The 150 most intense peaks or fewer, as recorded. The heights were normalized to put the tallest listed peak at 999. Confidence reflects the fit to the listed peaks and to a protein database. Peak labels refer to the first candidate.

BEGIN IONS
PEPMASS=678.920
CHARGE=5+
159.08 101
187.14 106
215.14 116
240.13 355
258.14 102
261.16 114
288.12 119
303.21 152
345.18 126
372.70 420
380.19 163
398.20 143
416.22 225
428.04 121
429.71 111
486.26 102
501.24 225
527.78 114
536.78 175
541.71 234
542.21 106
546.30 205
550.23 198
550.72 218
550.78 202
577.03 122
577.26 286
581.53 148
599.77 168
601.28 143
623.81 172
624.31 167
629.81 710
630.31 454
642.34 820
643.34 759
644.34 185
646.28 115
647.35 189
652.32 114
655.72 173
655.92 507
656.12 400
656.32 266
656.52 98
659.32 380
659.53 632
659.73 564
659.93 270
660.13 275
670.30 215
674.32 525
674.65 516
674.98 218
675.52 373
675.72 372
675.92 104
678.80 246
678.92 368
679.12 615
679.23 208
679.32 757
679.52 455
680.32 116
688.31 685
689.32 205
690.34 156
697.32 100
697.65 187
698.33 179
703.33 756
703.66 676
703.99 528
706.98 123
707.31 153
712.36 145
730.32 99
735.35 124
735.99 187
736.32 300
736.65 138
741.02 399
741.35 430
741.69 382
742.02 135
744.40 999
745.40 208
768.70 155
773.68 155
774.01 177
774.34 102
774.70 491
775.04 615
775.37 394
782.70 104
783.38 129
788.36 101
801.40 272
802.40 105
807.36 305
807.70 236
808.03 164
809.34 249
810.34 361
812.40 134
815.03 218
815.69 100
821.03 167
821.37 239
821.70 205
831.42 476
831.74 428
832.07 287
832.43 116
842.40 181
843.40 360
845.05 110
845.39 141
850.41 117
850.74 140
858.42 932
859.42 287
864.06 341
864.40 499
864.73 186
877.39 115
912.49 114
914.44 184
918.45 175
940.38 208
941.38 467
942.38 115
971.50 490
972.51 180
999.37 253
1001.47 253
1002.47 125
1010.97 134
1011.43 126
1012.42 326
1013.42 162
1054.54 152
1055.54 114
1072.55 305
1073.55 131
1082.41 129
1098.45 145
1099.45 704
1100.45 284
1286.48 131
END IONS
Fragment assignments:
y6	744.40
b8	858.42
p^5+ 2nd isotope	679.32
b6	688.31
p^5+ isotope	679.12
y23^3+ isotope	864.40
b9	971.50
p^5+ 3rd isotope	679.52
y6^2+	372.70
y12^2+	659.32
p-NH3^5+	675.52
p-NH3^5+ isotope	675.72
p^5+	678.92
int SIG-H2O	240.13
y23^3+	864.06
y21^3+	807.36
b10	1072.55
y19^3+ isotope	736.32
b8 isotope	859.42
b7	801.40
b22^3+ isotope	821.37
y21^3+ isotope	807.70
y7^2+	416.22
int TQDR	501.24
b6-H2O	670.30
y6 isotope	745.40
b22^3+ 2nd isotope	821.70
y4	546.30
b6 isotope	689.32
y5	647.35
y19^3+	735.99
y23^3+ 2nd isotope	864.73
b9 isotope	972.51
y20^3+ isotope	774.01
b10^2+	536.78
b22^3+	821.03
y21^3+ 2nd isotope	808.03
y20^3+	773.68
y2	303.21
b10-H2O	1054.54
b5	601.28
y22^3+ isotope	845.39
y19^3+ 2nd isotope	736.65
y18-H2O^2+	1010.97
b10 isotope	1073.55
b7-H2O	783.38
b10-H2O isotope	1055.54
y8-H2O	912.49
b10-H2O^2+	527.78
b8^2+	429.71
y22^3+	845.05
b7 isotope	802.40
p-NH3^5+ 2nd isotope	675.92
y20^3+ 2nd isotope	774.34
int SIG	258.14
b4	486.26
b19^3+	730.32
First choice: KLDEDSIGLTLS[Phospho]PDKDHEDGSQVSPTQDRK, about even; else KLDEDSIGLTLSPDKDHEDGS[Phospho]QVSPTQDRK, less likely

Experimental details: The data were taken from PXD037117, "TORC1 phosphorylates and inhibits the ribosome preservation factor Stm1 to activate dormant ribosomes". The study's record names Saccharomyces cerevisiae and Homo sapiens. Experimental condition: extract: phosphopeptides (Fe(III)-IMAC enrichment). The mass spectrometer was Orbitrap Fusion Lumos.